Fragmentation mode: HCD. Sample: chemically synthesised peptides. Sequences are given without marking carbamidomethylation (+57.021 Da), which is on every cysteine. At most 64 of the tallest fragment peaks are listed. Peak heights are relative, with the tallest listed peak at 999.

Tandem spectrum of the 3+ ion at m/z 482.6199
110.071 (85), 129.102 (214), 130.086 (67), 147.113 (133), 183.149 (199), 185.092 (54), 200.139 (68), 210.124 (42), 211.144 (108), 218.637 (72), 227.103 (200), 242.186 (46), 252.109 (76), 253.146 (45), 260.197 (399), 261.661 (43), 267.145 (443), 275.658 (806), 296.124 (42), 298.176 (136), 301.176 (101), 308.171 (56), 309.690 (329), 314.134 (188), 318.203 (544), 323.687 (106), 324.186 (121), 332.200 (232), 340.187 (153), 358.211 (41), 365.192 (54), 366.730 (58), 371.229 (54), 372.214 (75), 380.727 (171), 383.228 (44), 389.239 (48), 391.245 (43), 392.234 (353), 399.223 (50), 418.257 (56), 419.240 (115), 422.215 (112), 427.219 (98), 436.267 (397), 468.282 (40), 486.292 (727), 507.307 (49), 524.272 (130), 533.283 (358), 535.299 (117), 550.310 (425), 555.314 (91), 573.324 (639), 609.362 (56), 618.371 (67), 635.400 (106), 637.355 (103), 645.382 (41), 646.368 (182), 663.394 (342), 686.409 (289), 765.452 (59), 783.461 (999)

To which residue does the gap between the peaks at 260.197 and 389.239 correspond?
With a residue mass of 129.043, glutamate (E) matches the gap of 129.042.

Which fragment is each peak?
y_1 +K (147.113), y_2 +L (260.197), y_3 +E (389.239), y_4 +P (486.292), y_5 +S (573.324), y_6 +L (686.409), y_7 +P (783.461), y_7^2 (392.234), b_4 (436.267), b_4^2 (218.637), b_5 +N (550.310), b_5^2 (275.658), b_6 +L (663.394), b_6^2 (332.200), b_7^2 +P (380.727), y_1-H2O (129.102), y_1-NH3 (130.086), y_2-H2O (242.186), y_3-H2O (371.229), y_3-NH3 (372.214), y_4-H2O (468.282), y_5-H2O (555.314), y_7-H2O (765.452), y_7-H2O^2 (383.228), b_4-H2O (418.257), b_4-NH3 (419.240), b_4-NH3^2 (210.124), b_5-NH3 (533.283), b_5-NH3^2 (267.145), b_6-H2O (645.382), b_6-NH3 (646.368), b_6-NH3^2 (323.687), a_6 (635.400), int LP-CO (183.149), int SP (185.092), int LP (211.144), int PE (227.103), int HN (252.109), int SPE-H2O (296.124), int PLS (298.176), int GLH (308.171), int SPE (314.134), int PEL (340.187), int LHN (365.192), int GLHN (422.215), int LSPE (427.219), int PLSPE (524.272), int PLSPEL (637.355), immonium H (110.071)

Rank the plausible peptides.
KGLHNLPLSPELK (very high, 99%)

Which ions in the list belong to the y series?
y1, y2, y3, y4, y5, y6 and y7.

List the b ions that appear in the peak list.
b4, b5, b6 and b7.

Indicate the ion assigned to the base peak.
You are looking at y_7 at m/z 783.461, which corresponds to the last 7 residues (PLSPELK), charge 1+.

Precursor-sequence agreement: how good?
The calculated m/z equals 482.6207; accordingly, the error equals -1.6 ppm.